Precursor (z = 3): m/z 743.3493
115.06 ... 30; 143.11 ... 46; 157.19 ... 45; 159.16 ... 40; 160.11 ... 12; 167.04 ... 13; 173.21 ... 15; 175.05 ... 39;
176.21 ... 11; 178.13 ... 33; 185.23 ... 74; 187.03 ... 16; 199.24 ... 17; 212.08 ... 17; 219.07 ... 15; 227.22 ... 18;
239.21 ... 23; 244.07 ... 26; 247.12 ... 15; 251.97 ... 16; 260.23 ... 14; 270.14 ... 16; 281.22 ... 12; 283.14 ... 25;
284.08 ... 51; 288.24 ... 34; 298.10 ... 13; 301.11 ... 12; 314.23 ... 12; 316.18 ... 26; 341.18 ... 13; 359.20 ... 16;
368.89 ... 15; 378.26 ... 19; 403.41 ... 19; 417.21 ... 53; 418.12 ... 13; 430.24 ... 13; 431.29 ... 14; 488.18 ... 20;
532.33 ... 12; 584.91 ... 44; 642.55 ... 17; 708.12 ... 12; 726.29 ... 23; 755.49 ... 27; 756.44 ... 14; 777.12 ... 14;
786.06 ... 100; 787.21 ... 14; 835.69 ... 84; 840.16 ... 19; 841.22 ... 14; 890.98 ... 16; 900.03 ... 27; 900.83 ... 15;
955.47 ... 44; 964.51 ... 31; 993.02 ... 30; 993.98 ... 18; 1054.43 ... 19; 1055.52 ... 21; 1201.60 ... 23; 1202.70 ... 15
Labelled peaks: 175.05 -> y1 +R, 173.21 -> y2++ +R(me), 755.49 -> y5 +LHC(cam), 378.26 -> y5++, 1055.52 -> y9, 584.91 -> y10++ +L, 786.06 -> y14++, 835.69 -> y15++ +V, 900.03 -> y16++ +E, 964.51 -> y17++ +E, 993.02 -> y18++ +G, 143.11 -> b2 +AA, 244.07 -> b3 +T, 301.11 -> b4 +G, 430.24 -> b5 +E, 157.19 -> y1-H2O, 488.18 -> y3-NH3, 283.14 -> b4-H2O, 115.06 -> a2, 642.55 -> y11++ or y4, 756.44 -> y5 isotope
Proposed peptide: AATGEEVSAEDLGGADLHC(cam)R(me)R
Confidence: medium, 70%
Also possible: AATGEEVSAEDLGGAD(me)LHC(cam)RR (very low, 10%)

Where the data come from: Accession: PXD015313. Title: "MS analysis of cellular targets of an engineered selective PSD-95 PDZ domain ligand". The sample under study is from Rattus norvegicus. Experimental condition: strain: Sprague-Dawley; material: brain lysate pull-down; extract: streptavidin pull-down, in-gel tryptic digest. The sample was digested using trypsin. Tandem mass spectra were obtained on Orbitrap Fusion Lumos by means of HCD fragmentation. MS2 resolution: low (0.5 m/z tolerance).